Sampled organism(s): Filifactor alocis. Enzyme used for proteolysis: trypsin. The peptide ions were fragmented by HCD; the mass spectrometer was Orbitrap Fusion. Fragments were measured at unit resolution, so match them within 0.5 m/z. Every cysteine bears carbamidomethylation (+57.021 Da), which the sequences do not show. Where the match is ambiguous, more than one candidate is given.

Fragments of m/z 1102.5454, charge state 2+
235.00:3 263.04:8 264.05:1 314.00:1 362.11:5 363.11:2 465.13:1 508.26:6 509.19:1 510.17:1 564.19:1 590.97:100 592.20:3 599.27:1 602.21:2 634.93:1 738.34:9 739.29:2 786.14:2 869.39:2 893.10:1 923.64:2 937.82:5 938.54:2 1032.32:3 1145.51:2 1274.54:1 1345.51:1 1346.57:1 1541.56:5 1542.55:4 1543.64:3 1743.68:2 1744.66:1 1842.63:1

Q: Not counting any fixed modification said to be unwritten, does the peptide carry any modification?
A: No.

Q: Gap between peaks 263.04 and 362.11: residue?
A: The residue mass of valine (V) is 99.07, which matches the gap of 99.07.

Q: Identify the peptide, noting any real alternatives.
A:
#1 VYVVDSPVAELYMTEPYTK - 99%

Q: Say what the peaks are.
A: {"a2": 235.00, "b2": 263.04, "b3": 362.11, "b3 M+1": 363.11, "y4": 508.26, "y4 M+1": 509.19, "y6": 738.34, "y6 M+1": 739.29, "y7": 869.39, "y8": 1032.32, "y13": 1541.56, "y13 M+1": 1542.55}

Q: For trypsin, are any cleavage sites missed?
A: There are none.

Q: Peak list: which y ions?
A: y4, y6, y7, y8 and y13.

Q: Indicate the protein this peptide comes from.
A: Electron transfer flavoprotein FAD-binding domain protein (etfA, D6GPW9), residues 56 to 74.

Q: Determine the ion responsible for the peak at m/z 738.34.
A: Identity of m/z 738.34: y6 - the last 6 residues (TEPYTK), charge 1+.